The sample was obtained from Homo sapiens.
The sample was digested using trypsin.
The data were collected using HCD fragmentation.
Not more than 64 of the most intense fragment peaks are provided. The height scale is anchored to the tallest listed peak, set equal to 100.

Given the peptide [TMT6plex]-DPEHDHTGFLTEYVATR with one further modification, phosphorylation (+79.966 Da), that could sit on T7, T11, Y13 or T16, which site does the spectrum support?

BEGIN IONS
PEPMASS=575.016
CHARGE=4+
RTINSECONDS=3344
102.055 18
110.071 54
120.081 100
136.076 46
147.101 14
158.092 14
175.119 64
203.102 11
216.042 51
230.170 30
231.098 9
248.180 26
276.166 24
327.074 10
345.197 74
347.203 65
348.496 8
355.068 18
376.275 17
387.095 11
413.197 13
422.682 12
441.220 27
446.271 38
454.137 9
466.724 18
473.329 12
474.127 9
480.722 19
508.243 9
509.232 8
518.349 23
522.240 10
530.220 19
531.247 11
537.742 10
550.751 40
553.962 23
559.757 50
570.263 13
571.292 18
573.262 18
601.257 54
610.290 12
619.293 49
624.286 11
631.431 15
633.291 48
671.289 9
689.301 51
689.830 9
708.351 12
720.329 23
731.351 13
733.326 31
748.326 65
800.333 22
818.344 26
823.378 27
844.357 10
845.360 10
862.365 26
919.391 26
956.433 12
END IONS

Ion evidence (y5 at 689.301 and y6 at 818.344) fits Y13, not T11. The ions y2 at 276.166, y3 at 347.203 and y4 at 446.271 fit Y13 and not T16. Take b8++ at 559.757, b9++ at 633.291 and y5 at 689.301: this evidence fits Y13 and not T7. Result: site Y13, [TMT6plex]-DPEHDHTGFLTEY[Phospho]VATR.

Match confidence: 0.99
Peak annotations:
- 175.12: y1
- 276.17: y2
- 347.20: y3
- 446.27: y4
- 689.30: y5
- 818.34: y6
- 919.39: y7
- 345.20: b1
- 571.29: b3
- 708.35: b4
- 823.38: b5
- 480.72: b6++
- 531.25: b7++
- 559.76: b8++
- 633.29: b9++
- 689.83: b10++
- 158.09: y1-NH3
- 671.29: y5-H2O
- 800.33: y6-H2O
- 522.24: b7-H2O++
- 550.75: b8-H2O++
- 624.29: b9-H2O++
- 731.35: b11-H2O++
- 203.10: TE-CO internal
- 231.10: TE internal
- 474.13: TEY[Phospho] internal
- 102.06: immonium E
- 110.07: immonium H
- 120.08: immonium F
- 136.08: immonium Y
- 216.04: immonium Y(ph)
- 230.17: cleaved tag